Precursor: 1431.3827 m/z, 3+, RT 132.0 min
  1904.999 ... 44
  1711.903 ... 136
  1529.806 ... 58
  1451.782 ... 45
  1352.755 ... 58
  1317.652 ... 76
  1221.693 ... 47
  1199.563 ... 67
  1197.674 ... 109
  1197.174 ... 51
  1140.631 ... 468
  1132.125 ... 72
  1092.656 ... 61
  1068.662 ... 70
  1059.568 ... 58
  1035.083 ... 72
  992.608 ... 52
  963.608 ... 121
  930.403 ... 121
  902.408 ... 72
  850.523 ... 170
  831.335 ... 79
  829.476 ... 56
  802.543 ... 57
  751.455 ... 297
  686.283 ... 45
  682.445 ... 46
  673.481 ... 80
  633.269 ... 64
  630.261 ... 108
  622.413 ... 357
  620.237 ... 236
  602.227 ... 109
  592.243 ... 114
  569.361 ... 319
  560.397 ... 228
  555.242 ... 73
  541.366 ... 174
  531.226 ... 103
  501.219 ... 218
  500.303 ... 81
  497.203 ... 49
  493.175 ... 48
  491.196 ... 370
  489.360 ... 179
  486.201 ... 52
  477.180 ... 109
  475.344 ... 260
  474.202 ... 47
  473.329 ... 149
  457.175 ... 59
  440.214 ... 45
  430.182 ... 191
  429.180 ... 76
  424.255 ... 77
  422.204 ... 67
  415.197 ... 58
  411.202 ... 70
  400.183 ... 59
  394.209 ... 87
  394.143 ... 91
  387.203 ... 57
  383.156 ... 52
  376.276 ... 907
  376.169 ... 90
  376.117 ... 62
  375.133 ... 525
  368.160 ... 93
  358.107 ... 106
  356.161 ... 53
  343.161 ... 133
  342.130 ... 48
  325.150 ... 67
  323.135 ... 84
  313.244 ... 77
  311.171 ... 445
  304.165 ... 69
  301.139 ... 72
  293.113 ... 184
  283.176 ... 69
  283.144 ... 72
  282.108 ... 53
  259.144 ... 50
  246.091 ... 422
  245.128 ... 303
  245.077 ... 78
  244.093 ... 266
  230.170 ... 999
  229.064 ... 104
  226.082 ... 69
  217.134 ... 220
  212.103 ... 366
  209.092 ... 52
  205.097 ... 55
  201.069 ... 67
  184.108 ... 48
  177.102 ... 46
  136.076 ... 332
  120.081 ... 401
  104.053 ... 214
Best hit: MNEVGFYEPFMDEPNVIPNK(tmt)PYTEEELVEFVK(tmt) (secure, 99%)
Elemental formula: C192[13C]8H297N39[15N]2O59S2 | Monoisotopic mass: 4291.1151 Da | Backbone bonds with an ion: 17 of 31 | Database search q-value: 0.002 | Source protein: Calsequestrin-2 (Casq2, O09161) | Residues: 211-242 | Residues whose order the peaks leave open: M1-N2, F6-V16, P18-N19, P21-Y22, T23-E24
Ion assignments: 104.05 (immonium M); 120.08 (immonium F); 136.08 (immonium Y); 229.06 (b2-17); 230.17 (tag ion); 246.09 (b2); 304.17 (int(VGF)); 311.17 (int(PNV)); 325.15 (int(NEV-18)); 342.13 (int(DEP)); 343.16 (int(NEV)); 358.11 (b3-17); 368.16 (int(GFY)); 375.13 (b3); 376.12 (int(MDE)); 376.17 (int(PFM)); 376.28 (y1); 394.14 (int(FMD)); 400.18 (int(NEVG)); 424.26 (int(PNVI)); 440.21 (int(EPNV)); 457.18 (b4-17); 474.20 (b4); 475.34 (y2); 491.20 (int(PFMD)); 497.20 (int(GFYE)); 501.22 (int(EEEL)); 531.23 (b5); 569.36 (int(PNK(tmt))); 620.24 (int(PFMDE)); 622.41 (y3); 682.45 (int(IPNK(tmt))); 751.46 (y4); 829.48 (int(PNK(tmt)PY)); 850.52 (y5); 963.61 (y6); 1035.08 (y13(2+)); 1092.66 (y7); 1132.13 (y15-17(2+)); 1140.63 (y15(2+)); 1197.17 (y16(2+)); 1197.67 (y16(2+) iso1); 1221.69 (y8); 1451.78 (y10); 1711.90 (y12)

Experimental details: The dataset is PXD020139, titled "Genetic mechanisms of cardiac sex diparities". The sample was taken from Mus musculus. Recorded for this sample: material: heart; mixed conditions: sexes and strains or genotypes in one TMT set; fraction: 3. The protein sample was treated with trypsin for digestion. Tandem mass spectra were obtained on Q Exactive HF by means of HCD fragmentation.